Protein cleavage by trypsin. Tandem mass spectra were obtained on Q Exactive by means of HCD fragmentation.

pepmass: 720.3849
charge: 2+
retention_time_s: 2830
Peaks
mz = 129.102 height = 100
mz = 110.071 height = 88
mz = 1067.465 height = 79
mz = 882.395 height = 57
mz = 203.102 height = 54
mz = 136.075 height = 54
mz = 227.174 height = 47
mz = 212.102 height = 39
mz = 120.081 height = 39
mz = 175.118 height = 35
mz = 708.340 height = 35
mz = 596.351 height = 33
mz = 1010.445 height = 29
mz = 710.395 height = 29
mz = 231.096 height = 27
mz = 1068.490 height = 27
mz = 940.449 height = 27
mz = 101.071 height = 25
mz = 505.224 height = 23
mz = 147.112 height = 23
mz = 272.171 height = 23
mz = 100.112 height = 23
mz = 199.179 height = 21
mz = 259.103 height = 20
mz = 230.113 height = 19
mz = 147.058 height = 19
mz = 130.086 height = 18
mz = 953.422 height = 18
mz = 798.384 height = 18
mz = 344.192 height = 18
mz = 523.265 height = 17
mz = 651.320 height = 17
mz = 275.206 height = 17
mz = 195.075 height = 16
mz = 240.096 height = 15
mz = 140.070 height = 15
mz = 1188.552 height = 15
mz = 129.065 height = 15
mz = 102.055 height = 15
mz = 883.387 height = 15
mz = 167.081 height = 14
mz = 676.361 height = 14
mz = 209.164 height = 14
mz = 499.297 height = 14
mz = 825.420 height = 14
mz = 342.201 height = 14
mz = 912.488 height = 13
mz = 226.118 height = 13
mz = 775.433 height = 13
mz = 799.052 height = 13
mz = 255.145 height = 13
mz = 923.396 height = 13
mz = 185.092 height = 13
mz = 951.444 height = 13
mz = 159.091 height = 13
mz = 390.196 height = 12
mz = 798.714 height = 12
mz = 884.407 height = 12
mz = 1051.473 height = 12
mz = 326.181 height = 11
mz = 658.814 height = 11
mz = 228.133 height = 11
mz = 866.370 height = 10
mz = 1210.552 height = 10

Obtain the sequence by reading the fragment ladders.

Neutral precursor mass: 1438.755 Da, from m/z 720.3849 at charge 2+.

y ladder as read from the C-terminus, with water plus a proton (19.018) as the base:
y1 147.112: +128.094 = K
y2 275.206: +128.094 = K
y? 676.361: +401.155 = a stretch that the mass alone does not identify
y? 775.433: +99.072 = V
y? 912.488: +137.055 = H
From the final y ion to the full peptide (MH+): 527.27 = a stretch that the mass alone does not identify

b ladder as read from the N-terminus, with a proton (1.007) as the base:
b2 227.174: +226.167 = tentatively L/I + L/I
b3 342.201: +115.027 = D

Across the two ladders, b 342.201 to the complement of y 912.488: 186.08 = W

Reading, N- to C-terminus: [gap 226.167]DWHV[gap 401.155]KK (unresolved stretches are given as masses).

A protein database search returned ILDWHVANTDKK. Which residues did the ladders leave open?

Gap 226.167 -> IL (226.168)
Gap 401.155 -> ANTD (401.155)
Calculated mass 1438.757 Da; observed 1438.755 Da.

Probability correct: 0.99
Peak identities: 129.102: y1-H2O, 110.071: H immonium, 227.174: b2, 147.112: y1, 199.179: a2, 130.086: y1-NH3, 275.206: y2, 676.361: y6, 209.164: b2-H2O, 342.201: b3, 912.488: y8, 775.433: y7, 159.091: W immonium